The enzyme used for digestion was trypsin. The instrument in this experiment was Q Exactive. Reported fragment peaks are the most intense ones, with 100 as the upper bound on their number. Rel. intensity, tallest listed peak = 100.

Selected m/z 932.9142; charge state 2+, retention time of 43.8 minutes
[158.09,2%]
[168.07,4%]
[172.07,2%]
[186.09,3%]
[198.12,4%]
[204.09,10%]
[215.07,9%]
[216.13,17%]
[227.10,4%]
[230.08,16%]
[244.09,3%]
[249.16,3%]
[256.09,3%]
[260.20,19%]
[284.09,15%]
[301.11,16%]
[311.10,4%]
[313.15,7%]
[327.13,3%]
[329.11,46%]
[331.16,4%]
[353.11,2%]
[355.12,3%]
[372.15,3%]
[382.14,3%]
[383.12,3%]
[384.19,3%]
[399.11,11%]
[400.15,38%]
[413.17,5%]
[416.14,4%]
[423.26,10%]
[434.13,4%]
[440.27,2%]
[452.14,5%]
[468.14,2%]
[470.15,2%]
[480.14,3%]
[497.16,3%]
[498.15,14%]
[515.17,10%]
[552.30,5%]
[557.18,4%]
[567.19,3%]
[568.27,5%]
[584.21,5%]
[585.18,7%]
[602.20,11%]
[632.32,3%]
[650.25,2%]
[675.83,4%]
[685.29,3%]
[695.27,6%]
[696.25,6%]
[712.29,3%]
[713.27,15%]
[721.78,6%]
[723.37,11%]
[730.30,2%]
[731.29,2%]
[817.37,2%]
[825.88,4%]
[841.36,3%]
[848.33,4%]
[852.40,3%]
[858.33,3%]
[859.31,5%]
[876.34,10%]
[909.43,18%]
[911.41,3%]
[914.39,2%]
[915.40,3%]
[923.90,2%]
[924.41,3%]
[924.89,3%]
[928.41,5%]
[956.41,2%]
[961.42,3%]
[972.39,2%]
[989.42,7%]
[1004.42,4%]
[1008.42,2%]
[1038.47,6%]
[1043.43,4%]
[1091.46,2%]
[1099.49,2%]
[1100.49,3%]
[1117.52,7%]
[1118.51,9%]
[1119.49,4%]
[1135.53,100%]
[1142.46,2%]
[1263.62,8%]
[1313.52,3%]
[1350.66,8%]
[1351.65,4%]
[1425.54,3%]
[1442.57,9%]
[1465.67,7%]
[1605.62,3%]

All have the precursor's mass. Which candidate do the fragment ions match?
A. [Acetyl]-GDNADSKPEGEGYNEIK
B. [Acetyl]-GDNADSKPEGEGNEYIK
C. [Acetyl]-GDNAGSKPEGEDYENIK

[Acetyl]-GDNADSKPEGEGNEYIK, option B. Tally of matched b and y ions: 22 for A, 27 for B and 7 for C.

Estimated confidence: confident, 99%
Peak identities: 158.09 -> int. NA-28, 172.07 -> int. GN, 186.09 -> int. NA, 198.12 -> int. SK-18, 215.07 -> b2, 216.13 -> int. SK, 227.10 -> int. PE, 230.08 -> int. DN, 244.09 -> int. NE, 260.20 -> y2, 301.11 -> a3, 311.10 -> b3-18, 313.15 -> int. DSK-18, 329.11 -> b3, 331.16 -> int. DSK, 372.15 -> a4, 382.14 -> b4-18, 383.12 -> b4-17, 400.15 -> b4, 413.17 -> int. PEGE, 416.14 -> int. DNAD, 423.26 -> y3, 497.16 -> b5-18, 498.15 -> b5-17, 515.17 -> b5, 552.30 -> y4, 568.27 -> y10^2, 585.18 -> b6-17, 602.20 -> b6, 632.32 -> y11^2, 675.83 -> y12^2, 712.29 -> b7-18, 713.27 -> b7-17, 721.78 -> b14^2, 723.37 -> y6, 730.30 -> b7, 817.37 -> y15-17^2, 825.88 -> y15^2, 852.40 -> y7, 909.43 -> y8, 923.90 -> prec-18^2, 924.41 -> prec-17^2, 956.41 -> b9, 1038.47 -> y9, 1117.52 -> y10-18, 1118.51 -> y10-17, 1135.53 -> y10, 1142.46 -> b11, 1263.62 -> y11, 1313.52 -> b13, 1350.66 -> y12, 1425.54 -> b14-17, 1442.57 -> b14, 1465.67 -> y13, 1605.62 -> b15